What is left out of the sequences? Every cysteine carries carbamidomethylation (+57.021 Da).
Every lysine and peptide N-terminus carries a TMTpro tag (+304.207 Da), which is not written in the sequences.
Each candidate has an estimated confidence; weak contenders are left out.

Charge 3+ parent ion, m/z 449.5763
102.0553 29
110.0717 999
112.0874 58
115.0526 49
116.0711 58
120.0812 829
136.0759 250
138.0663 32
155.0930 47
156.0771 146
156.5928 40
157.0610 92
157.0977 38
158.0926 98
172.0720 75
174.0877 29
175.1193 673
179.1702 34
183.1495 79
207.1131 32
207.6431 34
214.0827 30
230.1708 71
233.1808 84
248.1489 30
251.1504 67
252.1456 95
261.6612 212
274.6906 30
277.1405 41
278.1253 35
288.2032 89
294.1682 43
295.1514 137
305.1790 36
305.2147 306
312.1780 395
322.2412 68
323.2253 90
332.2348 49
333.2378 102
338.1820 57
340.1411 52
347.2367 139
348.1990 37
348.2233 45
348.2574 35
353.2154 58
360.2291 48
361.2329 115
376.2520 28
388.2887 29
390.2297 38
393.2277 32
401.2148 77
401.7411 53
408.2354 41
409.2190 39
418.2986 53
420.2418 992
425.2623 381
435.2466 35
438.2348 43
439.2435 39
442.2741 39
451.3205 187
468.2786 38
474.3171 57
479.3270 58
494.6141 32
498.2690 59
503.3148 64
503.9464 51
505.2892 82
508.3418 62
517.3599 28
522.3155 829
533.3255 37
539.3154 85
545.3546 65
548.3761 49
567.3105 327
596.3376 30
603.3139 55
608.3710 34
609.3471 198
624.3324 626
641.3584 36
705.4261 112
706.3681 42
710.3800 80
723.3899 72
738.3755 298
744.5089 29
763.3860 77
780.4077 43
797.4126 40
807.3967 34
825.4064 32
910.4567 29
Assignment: DFGNSPLHR
Probability correct: 99%
Could also be: none found
Precursor error: +0.5 ppm
Backbone bonds with an ion: 8 of 8
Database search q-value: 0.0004
Protein match: Polypyrimidine tract-binding protein 2 (PTBP2, Q9UKA9)
Order not shown by the fragments: none
Annotation:
ion	m/z
Imm-H	110.07
Imm-R-NH3	112.09
Imm-F	120.08
y2++	156.59
y1-NH3	158.09
int. GN	172.07
y1	175.12
int. LH	251.15
y4++	261.66
y2-H2O	294.17
y2-NH3	295.15
y5++	305.18
cleaved tag	305.21
y2	312.18
y3-NH3	408.24
b1	420.24
y3	425.26
y4-NH3	505.29
y4	522.32
a2	539.32
b2	567.31
a3	596.34
y5	609.35
b3	624.33
y6-NH3	706.37
a4	710.38
y6	723.39
b4	738.38
y7-NH3	763.39
y7	780.41
a5	797.41
b5-H2O	807.40
b5	825.41
y8-NH3	910.46

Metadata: Derived from Homo sapiens. Experimental condition: material: cells; health: childhood B cell precursor acute lymphoblastic leukemia; extract: soluble protein after heat treatment; fraction: 55. Proteolysis: trypsin. The fragmentation method was HCD, and the measurements were made on Q Exactive HF.